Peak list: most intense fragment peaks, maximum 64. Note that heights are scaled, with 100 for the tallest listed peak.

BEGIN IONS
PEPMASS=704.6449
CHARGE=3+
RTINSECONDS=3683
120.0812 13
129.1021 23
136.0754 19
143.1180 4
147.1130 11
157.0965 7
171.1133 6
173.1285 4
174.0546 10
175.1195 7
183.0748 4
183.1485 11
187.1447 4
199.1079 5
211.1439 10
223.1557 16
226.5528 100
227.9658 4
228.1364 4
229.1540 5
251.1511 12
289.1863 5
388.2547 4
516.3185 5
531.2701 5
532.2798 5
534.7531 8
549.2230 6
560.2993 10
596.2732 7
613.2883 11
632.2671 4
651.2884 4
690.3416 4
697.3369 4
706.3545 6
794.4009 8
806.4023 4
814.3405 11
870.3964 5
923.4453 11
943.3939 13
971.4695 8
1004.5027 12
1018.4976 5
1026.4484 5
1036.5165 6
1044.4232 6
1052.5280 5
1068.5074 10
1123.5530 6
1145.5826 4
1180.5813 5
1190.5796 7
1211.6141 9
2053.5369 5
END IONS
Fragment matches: 147.1130: y1 +K, 289.1863: y3 +AA, 560.2993: y6 +AAE, 870.3964: y8 +YM(ox), 971.4695: y9 +T, 1068.5074: y10 +P, 534.7531: y10++, 251.1511: b2 +HI, 596.2732: b5 +SEE, 814.3405: b6 +W(diox), 943.3939: b7 +E, 1044.4232: b8 +T, 129.1021: y1-H2O, 806.4023: y8-CH4SO, 1004.5027: y10-CH4SO, 223.1557: a2, 136.0754: Imm-Y
Candidate: HISEEW(diox)ETPTYM(ox)AAEAAK, probability 90%
Modified residues: dioxidation on W6 and oxidation on M12; Formula: C91H134N22O34S; Error: -1.2 ppm; Intensity explained: 35%; Cleavages seen: 10 of 17; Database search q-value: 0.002; From protein: 3-oxoacyl-(Acyl-carrier-protein) synthase III (Ferpe_0636, H9UB72); Organism: Fervidobacterium pennivorans

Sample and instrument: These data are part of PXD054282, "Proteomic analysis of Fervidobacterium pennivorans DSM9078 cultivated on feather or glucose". Biological source: Fervidobacterium pennivorans DSM 9078. Experimental condition: strain: DSM 9078; genome: CP003260. enzyme=trypsin. Source instrument: Orbitrap Exploris 480.